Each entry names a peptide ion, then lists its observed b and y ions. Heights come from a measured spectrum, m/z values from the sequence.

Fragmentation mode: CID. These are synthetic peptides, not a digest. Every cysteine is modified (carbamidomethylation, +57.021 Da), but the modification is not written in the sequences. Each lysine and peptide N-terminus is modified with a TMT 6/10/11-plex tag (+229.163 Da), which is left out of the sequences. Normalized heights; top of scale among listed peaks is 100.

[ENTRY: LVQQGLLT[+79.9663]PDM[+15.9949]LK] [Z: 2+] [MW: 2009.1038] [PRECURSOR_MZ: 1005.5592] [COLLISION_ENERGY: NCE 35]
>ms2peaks
#1 m/z 343.254, y 7.0, id b1
#2 m/z 376.276, y 19.0, id y1
#3 m/z 442.323, y 9.0, id b2
#4 m/z 489.360, y 8.0, id y2
#5 m/z 570.381, y 12.0, id b3
#6 m/z 571.790, y 5.0, id y7++
#7 m/z 628.332, y 3.0, id y8++
#8 m/z 636.395, y 27.0, id y3
#9 m/z 656.843, y 1.0, id y9++
#10 m/z 698.440, y 13.0, id b4
#11 m/z 720.872, y 4.0, id y10++
#12 m/z 751.422, y 5.0, id y4
#13 m/z 755.461, y 10.0, id b5
#14 m/z 784.901, y 48.0, id y11++
#15 m/z 834.436, y 4.0, id y12++
#16 m/z 848.475, y 100.0, id y5
#17 m/z 868.545, y 19.0, id b6
#18 m/z 981.629, y 31.0, id b7
#19 m/z 1029.489, y 3.0, id y6
#20 m/z 1142.573, y 4.0, id y7
#21 m/z 1162.643, y 3.0, id b8
#22 m/z 1255.657, y 1.0, id y8
#23 m/z 1259.696, y 2.0, id b9
#24 m/z 1312.678, y 4.0, id y9
#25 m/z 1374.723, y 19.0, id b10
#26 m/z 1521.759, y 2.0, id b11
#27 m/z 1634.843, y 4.0, id b12
#28 m/z 1667.864, y 2.0, id y12

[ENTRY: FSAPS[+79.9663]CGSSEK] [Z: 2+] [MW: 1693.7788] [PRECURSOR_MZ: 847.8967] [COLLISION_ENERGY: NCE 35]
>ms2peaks
#1 m/z 376.276, y 3.0, id y1
#2 m/z 377.239, y 1.0, id b1
#3 m/z 464.271, y 4.0, id b2
#4 m/z 535.308, y 2.0, id b3
#5 m/z 659.781, y 1.0, id y10++
#6 m/z 799.359, y 100.0, id b5
#7 m/z 896.435, y 1.0, id y6
#8 m/z 1063.433, y 1.0, id y7
#9 m/z 1160.486, y 1.0, id y8

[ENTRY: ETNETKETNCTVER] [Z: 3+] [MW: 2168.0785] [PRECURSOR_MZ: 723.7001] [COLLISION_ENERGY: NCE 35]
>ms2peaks
#1 m/z 304.162, y 2.3, id y2
#2 m/z 359.213, y 5.7, id b1
#3 m/z 403.230, y 4.6, id y3
#4 m/z 460.260, y 4.6, id b2
#5 m/z 504.278, y 5.7, id y4
#6 m/z 574.303, y 6.9, id b3
#7 m/z 581.329, y 18.4, id b6++
#8 m/z 645.851, y 44.8, id b7++
#9 m/z 664.308, y 9.2, id y5
#10 m/z 683.353, y 9.2, id y9++
#11 m/z 696.375, y 18.4, id b8++
#12 m/z 703.346, y 68.9, id b4
#13 m/z 733.877, y 12.6, id y10++
#14 m/z 753.396, y 16.1, id b9++
#15 m/z 778.351, y 5.7, id y6
#16 m/z 798.398, y 3.4, id y11++
#17 m/z 804.394, y 3.4, id b5
#18 m/z 833.411, y 9.2, id b10++
#19 m/z 855.420, y 4.6, id y12++
#20 m/z 879.399, y 16.1, id y7
#21 m/z 883.935, y 28.7, id b11++
#22 m/z 905.944, y 18.4, id y13++
#23 m/z 933.469, y 23.0, id b12++
#24 m/z 997.991, y 80.5, id b13++
#25 m/z 1008.441, y 100.0, id y8
#26 m/z 1290.694, y 3.4, id b7
#27 m/z 1365.699, y 1.1, id y9

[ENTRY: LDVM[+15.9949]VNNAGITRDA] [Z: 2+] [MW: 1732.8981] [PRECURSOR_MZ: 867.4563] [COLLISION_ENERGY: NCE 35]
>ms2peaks
#1 m/z 458.281, y 83.3, id b2
#2 m/z 557.350, y 16.7, id b3
#3 m/z 822.932, y 100.0, id b13++
#4 m/z 1276.631, y 33.3, id y12

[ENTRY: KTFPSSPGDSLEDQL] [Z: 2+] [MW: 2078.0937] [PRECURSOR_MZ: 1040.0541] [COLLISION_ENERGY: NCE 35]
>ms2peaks
#1 m/z 587.428, y 8.0, id b1
#2 m/z 617.314, y 1.0, id y5
#3 m/z 630.871, y 1.0, id b8++
#4 m/z 688.476, y 57.0, id b2
#5 m/z 704.346, y 2.0, id y6
#6 m/z 731.901, y 10.0, id b10++
#7 m/z 788.443, y 11.0, id b11++
#8 m/z 835.544, y 27.0, id b3
#9 m/z 852.964, y 27.0, id b12++
#10 m/z 910.478, y 100.0, id b13++
#11 m/z 932.597, y 2.0, id b4
#12 m/z 973.447, y 27.0, id y9
#13 m/z 974.507, y 65.0, id b14++
#14 m/z 1019.629, y 9.0, id b5
#15 m/z 1060.479, y 3.0, id y10
#16 m/z 1106.661, y 28.0, id b6
#17 m/z 1244.564, y 14.0, id y12
#18 m/z 1260.735, y 2.0, id b8
#19 m/z 1375.762, y 16.0, id b9
#20 m/z 1391.633, y 2.0, id y13
#21 m/z 1462.794, y 2.0, id b10
#22 m/z 1492.680, y 1.0, id y14
#23 m/z 1575.878, y 2.0, id b11
#24 m/z 1704.921, y 2.0, id b12
#25 m/z 1819.948, y 2.0, id b13

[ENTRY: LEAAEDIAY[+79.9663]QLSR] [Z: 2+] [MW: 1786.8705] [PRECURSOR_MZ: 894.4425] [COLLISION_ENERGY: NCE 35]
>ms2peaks
#1 m/z 262.151, y 2.0, id y2
#2 m/z 343.254, y 14.0, id b1
#3 m/z 375.235, y 3.0, id y3
#4 m/z 472.297, y 36.0, id b2
#5 m/z 503.294, y 6.0, id y4
#6 m/z 523.239, y 2.0, id y8++
#7 m/z 543.334, y 24.0, id b3
#8 m/z 587.761, y 2.0, id y9++
#9 m/z 614.371, y 18.0, id b4
#10 m/z 623.279, y 1.0, id y10++
#11 m/z 658.798, y 2.0, id y11++
#12 m/z 723.319, y 1.0, id y12++
#13 m/z 743.414, y 26.0, id b5
#14 m/z 746.323, y 11.0, id y5
#15 m/z 817.360, y 25.0, id y6
#16 m/z 858.441, y 100.0, id b6
#17 m/z 930.444, y 76.0, id y7
#18 m/z 971.525, y 23.0, id b7
#19 m/z 1042.562, y 20.0, id b8
#20 m/z 1045.471, y 22.0, id y8
#21 m/z 1174.514, y 8.0, id y9
#22 m/z 1245.551, y 23.0, id y10
#23 m/z 1285.591, y 10.0, id b9
#24 m/z 1316.588, y 29.0, id y11
#25 m/z 1413.650, y 15.0, id b10
#26 m/z 1445.631, y 7.0, id y12
#27 m/z 1526.734, y 7.0, id b11
#28 m/z 1613.766, y 6.0, id b12

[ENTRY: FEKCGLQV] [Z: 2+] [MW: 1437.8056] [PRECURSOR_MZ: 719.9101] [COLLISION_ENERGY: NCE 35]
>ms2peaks
#1 m/z 377.239, y 3.0, id b1
#2 m/z 506.281, y 8.0, id b2
#3 m/z 512.289, y 6.0, id b4++
#4 m/z 531.794, y 2.0, id y7++
#5 m/z 540.799, y 9.0, id b5++
#6 m/z 597.341, y 34.0, id b6++
#7 m/z 661.371, y 100.0, id b7++
#8 m/z 863.539, y 2.0, id b3
#9 m/z 933.539, y 9.0, id y6
#10 m/z 1062.582, y 5.0, id y7
#11 m/z 1080.591, y 2.0, id b5
#12 m/z 1193.675, y 6.0, id b6

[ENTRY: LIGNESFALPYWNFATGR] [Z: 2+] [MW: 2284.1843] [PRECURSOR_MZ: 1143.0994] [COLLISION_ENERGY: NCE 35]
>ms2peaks
#1 m/z 343.254, y 4.0, id b1
#2 m/z 456.338, y 6.0, id b2
#3 m/z 513.360, y 1.0, id b3
#4 m/z 612.812, y 1.0, id y10++
#5 m/z 627.403, y 4.0, id b4
#6 m/z 665.337, y 2.0, id y6
#7 m/z 756.445, y 6.0, id b5
#8 m/z 829.902, y 2.0, id y14++
#9 m/z 843.477, y 5.0, id b6
#10 m/z 851.416, y 4.0, id y7
#11 m/z 971.976, y 4.0, id y17++
#12 m/z 990.546, y 9.0, id b7
#13 m/z 1014.479, y 5.0, id y8
#14 m/z 1061.583, y 24.0, id b8
#15 m/z 1111.532, y 100.0, id y9
#16 m/z 1174.667, y 21.0, id b9
#17 m/z 1224.616, y 7.0, id y10
#18 m/z 1295.653, y 6.0, id y11
#19 m/z 1434.783, y 4.0, id b11
#20 m/z 1442.722, y 4.0, id y12
#21 m/z 1529.754, y 7.0, id y13
#22 m/z 1658.796, y 4.0, id y14
#23 m/z 1772.839, y 2.0, id y15
#24 m/z 1829.861, y 4.0, id y16
#25 m/z 1881.974, y 1.0, id b14
#26 m/z 1942.945, y 5.0, id y17

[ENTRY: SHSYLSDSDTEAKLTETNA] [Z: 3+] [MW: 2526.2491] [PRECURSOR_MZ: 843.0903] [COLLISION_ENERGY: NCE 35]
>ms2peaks
#1 m/z 305.146, y 6.0, id y3
#2 m/z 317.202, y 2.4, id b1
#3 m/z 352.682, y 6.0, id b4++
#4 m/z 409.224, y 3.6, id b5++
#5 m/z 434.188, y 3.6, id y4
#6 m/z 452.740, y 3.6, id b6++
#7 m/z 454.261, y 1.2, id b2
#8 m/z 510.253, y 16.7, id b7++
#9 m/z 535.236, y 9.5, id y5
#10 m/z 538.811, y 2.4, id y8++
#11 m/z 541.293, y 3.6, id b3
#12 m/z 553.769, y 4.8, id b8++
#13 m/z 603.332, y 4.8, id y9++
#14 m/z 611.283, y 27.4, id b9++
#15 m/z 648.320, y 13.1, id y6
#16 m/z 653.856, y 7.1, id y10++
#17 m/z 661.807, y 8.3, id b10++
#18 m/z 704.357, y 7.1, id b4
#19 m/z 711.370, y 9.5, id y11++
#20 m/z 726.328, y 48.8, id b11++
#21 m/z 754.886, y 6.0, id y12++
#22 m/z 761.847, y 48.8, id b12++
#23 m/z 812.399, y 47.6, id y13++
#24 m/z 817.441, y 16.7, id b5
#25 m/z 855.915, y 4.8, id y14++
#26 m/z 904.473, y 2.4, id b6
#27 m/z 940.476, y 83.4, id b13++
#28 m/z 997.018, y 100.0, id b14++
#29 m/z 1005.578, y 10.7, id y7
#30 m/z 1019.500, y 6.0, id b7
#31 m/z 1047.541, y 63.1, id b15++
#32 m/z 1076.615, y 10.7, id y8
#33 m/z 1106.532, y 1.2, id b8
#34 m/z 1112.063, y 83.4, id b16++
#35 m/z 1162.587, y 10.7, id b17++
#36 m/z 1205.657, y 4.8, id y9
#37 m/z 1221.558, y 4.8, id b9
#38 m/z 1306.705, y 6.0, id y10
#39 m/z 1421.732, y 2.4, id y11
#40 m/z 1451.649, y 2.4, id b11
#41 m/z 1522.686, y 1.2, id b12

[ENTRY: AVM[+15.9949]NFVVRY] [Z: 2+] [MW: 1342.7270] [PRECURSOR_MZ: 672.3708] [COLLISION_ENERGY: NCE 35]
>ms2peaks
#1 m/z 301.207, y 25.0, id b1
#2 m/z 338.182, y 7.1, id y2
#3 m/z 399.219, y 1.8, id y6++
#4 m/z 400.276, y 23.2, id b2
#5 m/z 437.251, y 5.4, id y3
#6 m/z 522.271, y 3.6, id y8++
#7 m/z 536.319, y 16.1, id y4
#8 m/z 547.311, y 7.1, id b3
#9 m/z 581.834, y 100.0, id b8++
#10 m/z 661.354, y 10.7, id b4
#11 m/z 683.388, y 5.4, id y5
#12 m/z 797.430, y 10.7, id y6
#13 m/z 808.422, y 14.3, id b5
#14 m/z 907.491, y 23.2, id b6
#15 m/z 944.466, y 12.5, id y7
#16 m/z 1006.559, y 19.6, id b7
#17 m/z 1043.534, y 12.5, id y8

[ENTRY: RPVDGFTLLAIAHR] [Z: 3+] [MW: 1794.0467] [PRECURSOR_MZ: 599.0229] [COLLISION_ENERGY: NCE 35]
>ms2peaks
#1 m/z 175.119, y 16.7, id y1
#2 m/z 242.166, y 1.2, id b2++
#3 m/z 248.653, y 11.9, id y4++
#4 m/z 284.172, y 2.4, id y5++
#5 m/z 291.700, y 1.2, id b3++
#6 m/z 312.178, y 14.3, id y2
#7 m/z 340.714, y 4.8, id y6++
#8 m/z 349.213, y 100.0, id b4++
#9 m/z 377.724, y 10.7, id b5++
#10 m/z 383.215, y 22.6, id y3
#11 m/z 386.271, y 8.3, id b1
#12 m/z 451.258, y 22.6, id b6++
#13 m/z 483.324, y 9.5, id b2
#14 m/z 496.299, y 46.4, id y4
#15 m/z 501.782, y 41.7, id b7++
#16 m/z 521.314, y 3.6, id y9++
#17 m/z 549.825, y 41.7, id y10++
#18 m/z 558.324, y 42.8, id b8++
#19 m/z 567.336, y 84.5, id y5
#20 m/z 582.393, y 27.4, id b3
#21 m/z 607.338, y 3.6, id y11++
#22 m/z 614.866, y 58.3, id b9++
#23 m/z 650.385, y 100.0, id b10++
#24 m/z 656.872, y 9.5, id y12++
#25 m/z 680.420, y 56.0, id y6
#26 m/z 697.419, y 9.5, id b4
#27 m/z 705.399, y 9.5, id y13++
#28 m/z 706.927, y 35.7, id b11++
#29 m/z 742.445, y 26.2, id b12++
#30 m/z 754.441, y 8.3, id b5
#31 m/z 793.504, y 27.4, id y7
#32 m/z 810.975, y 11.9, id b13++
#33 m/z 894.552, y 10.7, id y8
#34 m/z 901.509, y 3.6, id b6
#35 m/z 1002.557, y 7.1, id b7
#36 m/z 1041.620, y 66.7, id y9
#37 m/z 1098.642, y 36.9, id y10
#38 m/z 1115.641, y 7.1, id b8
#39 m/z 1228.725, y 1.2, id b9
#40 m/z 1412.846, y 1.2, id b11
#41 m/z 1483.883, y 2.4, id b12